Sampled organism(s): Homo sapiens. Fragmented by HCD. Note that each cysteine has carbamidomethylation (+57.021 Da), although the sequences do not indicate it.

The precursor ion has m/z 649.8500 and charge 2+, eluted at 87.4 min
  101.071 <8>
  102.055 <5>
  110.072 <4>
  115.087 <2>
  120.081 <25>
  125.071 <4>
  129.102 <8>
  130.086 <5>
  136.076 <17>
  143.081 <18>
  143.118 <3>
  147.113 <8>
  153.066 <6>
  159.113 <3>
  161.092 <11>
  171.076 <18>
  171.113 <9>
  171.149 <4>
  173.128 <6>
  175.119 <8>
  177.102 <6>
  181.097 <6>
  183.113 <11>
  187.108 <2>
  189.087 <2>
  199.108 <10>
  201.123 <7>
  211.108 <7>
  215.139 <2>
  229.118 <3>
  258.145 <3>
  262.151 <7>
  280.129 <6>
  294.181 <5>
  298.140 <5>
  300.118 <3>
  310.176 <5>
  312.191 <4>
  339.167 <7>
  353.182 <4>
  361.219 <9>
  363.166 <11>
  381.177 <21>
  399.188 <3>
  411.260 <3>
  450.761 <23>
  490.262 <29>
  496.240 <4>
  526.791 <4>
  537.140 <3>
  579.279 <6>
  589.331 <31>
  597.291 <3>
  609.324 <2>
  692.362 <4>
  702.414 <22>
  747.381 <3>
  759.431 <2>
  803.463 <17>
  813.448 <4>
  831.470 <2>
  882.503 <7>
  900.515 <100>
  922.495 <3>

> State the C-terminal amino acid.
It is arginine (R).

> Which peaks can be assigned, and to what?
y1 +R at 175.12; y2 +S at 262.15; y3 +V at 361.22; y4 +E at 490.26; y5 +V at 589.33; y6 +L at 702.41; y7 +T at 803.46; y8 +P at 900.52; y8^2 at 450.76; b2 +[Gln->pyro-Glu]-QV at 211.11; b3 +S at 298.14; b4 +T at 399.19; b5 +P at 496.24; b6 +T at 597.29; y8-18 at 882.50; b3-18 at 280.13; b4-18 at 381.18; b6-18 at 579.28; b7-18 at 692.36; a2 at 183.11; internal VS-28 at 159.11; internal ST-28 at 161.09; internal ST-18 at 171.08; internal TP-28 at 171.11; internal TP-18 at 181.10; internal VS at 187.11; internal ST at 189.09; internal TP at 199.11; internal VE-28 at 201.12; internal TL at 215.14; internal VE at 229.12; internal PTL-18 at 294.18; internal PTL at 312.19; internal PTLV at 411.26; imm. Q at 101.07; imm. E at 102.06

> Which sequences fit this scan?
1) [Gln->pyro-Glu]-QVSTPTLVEVSR - very high, 99%

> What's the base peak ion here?
The m/z 900.515 peak is y8, meaning the last 8 residues (PTLVEVSR), charge 1+.

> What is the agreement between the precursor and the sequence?
Compared with the calculated m/z (649.8512), the error amounts to -1.8 ppm.

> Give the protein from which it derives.
Albumin (ALB, P02768), residues 441 to 452.

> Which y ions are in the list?
y1, y2, y3, y4, y5, y6, y7 and y8.